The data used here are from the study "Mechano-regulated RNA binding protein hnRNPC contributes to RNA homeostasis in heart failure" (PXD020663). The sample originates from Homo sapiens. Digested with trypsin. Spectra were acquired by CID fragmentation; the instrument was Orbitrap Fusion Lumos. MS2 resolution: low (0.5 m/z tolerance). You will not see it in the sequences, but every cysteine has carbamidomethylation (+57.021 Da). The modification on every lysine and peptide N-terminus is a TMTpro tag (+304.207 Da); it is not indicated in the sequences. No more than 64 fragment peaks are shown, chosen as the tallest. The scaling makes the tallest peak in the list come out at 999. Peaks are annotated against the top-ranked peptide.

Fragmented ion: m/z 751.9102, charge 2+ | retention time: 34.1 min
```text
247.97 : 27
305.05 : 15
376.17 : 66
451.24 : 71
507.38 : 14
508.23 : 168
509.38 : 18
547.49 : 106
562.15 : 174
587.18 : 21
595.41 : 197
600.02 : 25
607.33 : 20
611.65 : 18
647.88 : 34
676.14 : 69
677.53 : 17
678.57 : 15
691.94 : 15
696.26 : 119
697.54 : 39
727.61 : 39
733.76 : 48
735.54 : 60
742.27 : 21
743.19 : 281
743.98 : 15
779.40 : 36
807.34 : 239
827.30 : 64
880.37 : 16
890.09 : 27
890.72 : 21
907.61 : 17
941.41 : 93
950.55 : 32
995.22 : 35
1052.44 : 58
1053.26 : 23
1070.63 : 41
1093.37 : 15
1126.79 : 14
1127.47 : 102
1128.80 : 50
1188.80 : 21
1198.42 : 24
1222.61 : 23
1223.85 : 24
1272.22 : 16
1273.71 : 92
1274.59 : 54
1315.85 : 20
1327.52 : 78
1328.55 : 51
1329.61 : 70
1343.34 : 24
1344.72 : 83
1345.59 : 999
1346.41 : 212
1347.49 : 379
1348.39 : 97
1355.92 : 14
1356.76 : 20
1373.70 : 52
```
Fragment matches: {"807.34": "b_5", "595.41": "y_3", "562.15": "b_3", "508.23": "y_2", "696.26": "y_4", "1127.47": "y_8", "941.41": "y_6", "451.24": "y_1", "676.14": "b_4", "376.17": "b_1", "827.30": "y_5", "779.40": "a_5", "509.38": "y_2 13C"}
Sequences that fit:
- AGENMTSGK, probability 99%
Modified residues: only the fixed ones; Precursor mass error: +0.2 ppm; Protein match: Titin (TTN, Q8WZ42); Observed mass: 1501.806 Da; Termini: one end was not made by the enzyme; Stretches of unproven order: G2-E3